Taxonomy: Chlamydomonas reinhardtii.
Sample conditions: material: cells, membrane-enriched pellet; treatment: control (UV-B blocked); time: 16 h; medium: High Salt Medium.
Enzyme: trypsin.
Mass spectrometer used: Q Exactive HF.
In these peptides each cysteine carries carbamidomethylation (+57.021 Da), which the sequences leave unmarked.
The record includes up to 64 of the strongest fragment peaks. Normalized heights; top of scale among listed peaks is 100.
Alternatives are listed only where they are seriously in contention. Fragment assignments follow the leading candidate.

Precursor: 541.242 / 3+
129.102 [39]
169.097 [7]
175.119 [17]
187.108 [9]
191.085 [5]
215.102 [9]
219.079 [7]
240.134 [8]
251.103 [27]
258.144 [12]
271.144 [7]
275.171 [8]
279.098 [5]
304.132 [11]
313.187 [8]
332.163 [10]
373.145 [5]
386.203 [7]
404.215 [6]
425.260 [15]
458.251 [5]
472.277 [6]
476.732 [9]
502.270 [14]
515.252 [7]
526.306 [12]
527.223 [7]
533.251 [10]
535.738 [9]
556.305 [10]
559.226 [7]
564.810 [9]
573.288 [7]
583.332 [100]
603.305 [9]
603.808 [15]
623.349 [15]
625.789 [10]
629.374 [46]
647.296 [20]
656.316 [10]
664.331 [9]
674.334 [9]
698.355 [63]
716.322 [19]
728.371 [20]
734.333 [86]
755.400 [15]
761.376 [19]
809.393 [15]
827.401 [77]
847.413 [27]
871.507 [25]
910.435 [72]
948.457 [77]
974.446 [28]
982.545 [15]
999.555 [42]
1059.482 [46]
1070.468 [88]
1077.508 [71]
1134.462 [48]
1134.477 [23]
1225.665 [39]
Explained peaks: 175.119 [y1 +R]; 425.260 [y3 +LH]; 526.306 [y4 +T]; 583.332 [y5 +G]; 698.355 [y6 +D]; 827.401 [y7 +E]; 974.446 [y8 +M(ox)]; 1134.462 [y9 +C]; 304.132 [b3 +GVM(ox)]; 809.393 [y7-18]; 910.435 [y8-64]; 1070.468 [y9-64]; 559.226 [y9-17^2+]; 240.134 [b3-64]; 129.102 [a2]; 332.163 [int(M(ox)AL)]
Putative peptide: GVM(ox)ALCM(ox)EDGTLHR
P(correct): 0.99
Formula: C64H108N20O23S3; Calculated mass: 1620.7058 Da; Explained intensity: 41%; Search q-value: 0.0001; Protein: Succinate dehydrogenase [ubiquinone] flavoprotein subunit, mitochondrial (CHLRE_14g619133v5, A8HP06); Position in protein: 221-234; Protein's organism: Chlamydomonas reinhardtii; Observed mass: 1620.704 Da